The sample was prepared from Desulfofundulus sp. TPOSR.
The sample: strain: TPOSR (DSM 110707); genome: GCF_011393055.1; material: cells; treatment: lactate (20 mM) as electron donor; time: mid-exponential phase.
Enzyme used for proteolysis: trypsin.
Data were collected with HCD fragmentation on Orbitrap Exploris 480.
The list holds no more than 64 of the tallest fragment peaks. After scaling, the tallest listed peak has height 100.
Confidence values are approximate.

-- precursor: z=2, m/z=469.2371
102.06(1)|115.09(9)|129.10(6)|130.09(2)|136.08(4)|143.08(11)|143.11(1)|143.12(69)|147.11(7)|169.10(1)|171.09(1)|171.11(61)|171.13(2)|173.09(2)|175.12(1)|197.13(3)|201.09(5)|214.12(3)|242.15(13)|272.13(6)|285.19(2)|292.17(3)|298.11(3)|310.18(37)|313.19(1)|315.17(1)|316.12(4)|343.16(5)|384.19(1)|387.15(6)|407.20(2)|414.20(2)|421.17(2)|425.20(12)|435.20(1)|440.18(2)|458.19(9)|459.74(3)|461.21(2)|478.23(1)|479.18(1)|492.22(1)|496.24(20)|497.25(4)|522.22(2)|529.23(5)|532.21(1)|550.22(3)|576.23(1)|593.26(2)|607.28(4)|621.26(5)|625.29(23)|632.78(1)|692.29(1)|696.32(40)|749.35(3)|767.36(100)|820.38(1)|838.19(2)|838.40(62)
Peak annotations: 147.11 -> y1 +K | 310.18 -> y2 +Y | 425.20 -> y3 +D | 496.24 -> y4 +A | 625.29 -> y5 +E | 696.32 -> y6 +A | 767.36 -> y7 +A | 838.40 -> y8 +A | 171.11 -> b2 +VA | 242.15 -> b3 +A | 313.19 -> b4 +A | 129.10 -> y1-H2O | 130.09 -> y1-NH3 | 292.17 -> y2-H2O | 407.20 -> y3-H2O | 478.23 -> y4-H2O | 607.28 -> y5-H2O | 749.35 -> y7-H2O | 820.38 -> y8-H2O | 143.12 -> a2 | 285.19 -> a4 | 115.09 -> internal AA-CO | 143.08 -> internal AA | 173.09 -> internal AE-CO | 201.09 -> internal AE | 214.12 -> internal AAA | 272.13 -> internal AAE | 298.11 -> internal EAD-H2O | 316.12 -> internal EAD | 343.16 -> internal AAAE | 387.15 -> internal AEAD | 479.18 -> internal EADY | 102.06 -> imm E | 136.08 -> imm Y
Likeliest peptide: VAAAEADYK
Conf.: high
Modified residues: none | Explained intensity: 90% | Cleavages seen: 8 of 8 | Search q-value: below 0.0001 | Order not fixed by the main ion series: none